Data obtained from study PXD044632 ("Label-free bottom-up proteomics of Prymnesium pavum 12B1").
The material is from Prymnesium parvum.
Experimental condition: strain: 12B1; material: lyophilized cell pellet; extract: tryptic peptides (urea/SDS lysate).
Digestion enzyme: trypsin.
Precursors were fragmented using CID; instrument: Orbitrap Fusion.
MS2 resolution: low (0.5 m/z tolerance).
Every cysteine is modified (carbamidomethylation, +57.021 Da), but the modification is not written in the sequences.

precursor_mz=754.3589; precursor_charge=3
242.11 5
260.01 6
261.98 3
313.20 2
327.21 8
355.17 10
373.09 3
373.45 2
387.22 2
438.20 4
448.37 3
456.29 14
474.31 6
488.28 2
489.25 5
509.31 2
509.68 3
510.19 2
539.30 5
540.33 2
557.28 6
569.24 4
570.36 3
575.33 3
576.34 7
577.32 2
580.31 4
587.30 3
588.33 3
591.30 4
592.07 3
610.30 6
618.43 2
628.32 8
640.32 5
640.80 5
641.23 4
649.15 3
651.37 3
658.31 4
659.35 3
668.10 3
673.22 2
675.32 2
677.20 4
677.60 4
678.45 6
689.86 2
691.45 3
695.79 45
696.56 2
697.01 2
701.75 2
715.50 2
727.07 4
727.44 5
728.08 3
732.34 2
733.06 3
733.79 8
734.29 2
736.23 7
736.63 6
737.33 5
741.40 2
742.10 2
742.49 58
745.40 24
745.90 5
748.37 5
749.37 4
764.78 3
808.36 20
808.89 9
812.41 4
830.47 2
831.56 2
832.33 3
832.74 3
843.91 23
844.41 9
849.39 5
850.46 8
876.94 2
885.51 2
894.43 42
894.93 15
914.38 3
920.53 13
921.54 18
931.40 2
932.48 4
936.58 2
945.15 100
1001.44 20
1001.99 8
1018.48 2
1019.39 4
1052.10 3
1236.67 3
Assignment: TGTLTTASM(+15.99)TVYHETAATFNK (99%)
Modifications: oxidation on M9
Precursor mass error: -5.9 ppm
Cleavages seen: 9 of 20
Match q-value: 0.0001
Protein match: Plasma membrane ATPase (AB1Y20_014485, A0AB34IDV0)
Residues: 321-341
Taxon: Prymnesium parvum
Matched peaks:
| m/z | ion |
|---|---|
| 509.31 | y4 |
| 580.31 | y5 |
| 651.37 | y6 |
| 1018.48 | y9 |
| 808.36 | y14 2+ |
| 843.91 | y15 2+ |
| 894.43 | y16 2+ |
| 945.15 | y17 2+ |
| 260.01 | b3 |
| 373.09 | b4 |
| 474.31 | b5 |
| 575.33 | b6 |
| 695.79 | y19-H2O 3+ |
| 355.17 | b4-H2O |
| 456.29 | b5-H2O |
| 628.32 | b7-H2O |